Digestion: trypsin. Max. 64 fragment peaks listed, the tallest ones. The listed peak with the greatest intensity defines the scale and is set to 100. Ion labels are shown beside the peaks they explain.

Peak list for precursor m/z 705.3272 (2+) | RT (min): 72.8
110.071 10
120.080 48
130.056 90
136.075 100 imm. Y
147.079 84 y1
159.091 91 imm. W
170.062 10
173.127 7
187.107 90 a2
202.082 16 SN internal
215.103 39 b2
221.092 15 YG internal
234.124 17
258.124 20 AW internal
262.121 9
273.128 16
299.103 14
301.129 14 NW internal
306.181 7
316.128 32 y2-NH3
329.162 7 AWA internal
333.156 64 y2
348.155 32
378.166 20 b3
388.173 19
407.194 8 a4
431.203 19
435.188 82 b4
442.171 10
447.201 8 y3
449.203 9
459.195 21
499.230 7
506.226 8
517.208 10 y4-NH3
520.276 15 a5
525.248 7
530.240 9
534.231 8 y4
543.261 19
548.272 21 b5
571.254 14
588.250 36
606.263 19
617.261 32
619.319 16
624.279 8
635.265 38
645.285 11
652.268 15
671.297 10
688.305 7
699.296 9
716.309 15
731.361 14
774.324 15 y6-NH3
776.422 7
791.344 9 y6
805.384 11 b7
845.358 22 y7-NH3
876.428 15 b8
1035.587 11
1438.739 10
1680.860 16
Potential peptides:
  DVYGIAWASNWQ	0.99
PTMs: none
Error: -0.9 ppm
Matched intensity: 55%
Bonds covered: 10 of 11
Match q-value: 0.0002
Measured neutral mass: 1408.640 Da
Cleavage: one end was not made by the enzyme
Order taken from the database: D1-V2